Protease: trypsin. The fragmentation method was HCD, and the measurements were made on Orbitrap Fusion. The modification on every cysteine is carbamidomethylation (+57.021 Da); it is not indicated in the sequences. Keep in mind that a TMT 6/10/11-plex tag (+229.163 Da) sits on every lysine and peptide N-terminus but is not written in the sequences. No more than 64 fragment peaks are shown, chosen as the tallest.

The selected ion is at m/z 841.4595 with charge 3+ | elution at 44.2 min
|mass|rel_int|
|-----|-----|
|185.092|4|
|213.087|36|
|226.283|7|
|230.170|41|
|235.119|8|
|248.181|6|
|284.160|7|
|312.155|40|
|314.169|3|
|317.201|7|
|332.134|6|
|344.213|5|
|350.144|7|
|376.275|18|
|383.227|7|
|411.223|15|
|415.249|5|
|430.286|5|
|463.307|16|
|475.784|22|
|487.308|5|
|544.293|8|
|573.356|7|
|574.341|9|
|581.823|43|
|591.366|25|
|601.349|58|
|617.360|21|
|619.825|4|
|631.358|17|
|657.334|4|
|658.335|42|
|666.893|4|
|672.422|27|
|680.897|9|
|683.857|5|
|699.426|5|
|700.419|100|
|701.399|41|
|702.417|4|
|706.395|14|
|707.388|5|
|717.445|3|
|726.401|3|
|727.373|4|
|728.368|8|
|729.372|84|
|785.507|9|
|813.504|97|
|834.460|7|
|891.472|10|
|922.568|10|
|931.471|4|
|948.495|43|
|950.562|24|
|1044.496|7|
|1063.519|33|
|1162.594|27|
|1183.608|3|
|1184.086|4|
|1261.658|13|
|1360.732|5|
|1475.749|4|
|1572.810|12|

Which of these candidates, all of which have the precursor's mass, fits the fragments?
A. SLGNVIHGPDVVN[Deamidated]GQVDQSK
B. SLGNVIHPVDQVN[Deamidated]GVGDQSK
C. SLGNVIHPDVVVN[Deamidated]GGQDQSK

C, peptide SLGNVIHPDVVVN[Deamidated]GGQDQSK. Matched ions (b and y): 13 for A, 16 for B and 24 for C.

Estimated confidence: 0.99
Identified fragments: 185.092 = int PD-CO, 213.087 = int PD, 230.170 = whole tag, 235.119 = int HP, 312.155 = int PDV, 314.169 = int DVV, 317.201 = b1, 350.144 = int HPD, 376.275 = y1, 411.223 = int PDVV, 430.286 = b2, 463.307 = y2, 475.784 = b7(2+), 487.308 = b3, 573.356 = y3-H2O, 574.341 = y3-NH3, 581.823 = b9(2+), 591.366 = y3, 601.349 = b4, 631.358 = b10(2+), 672.422 = a5, 680.897 = b11(2+), 700.419 = b5, 706.395 = y4, 729.372 = y12-H2O(2+), 785.507 = a6, 813.504 = b6, 834.460 = y5, 891.472 = y6, 922.568 = a7, 931.471 = y7-NH3, 948.495 = y7, 950.562 = b7, 1063.519 = y8, 1162.594 = y9, 1261.658 = y10, 1360.732 = y11, 1475.749 = y12, 1572.810 = y13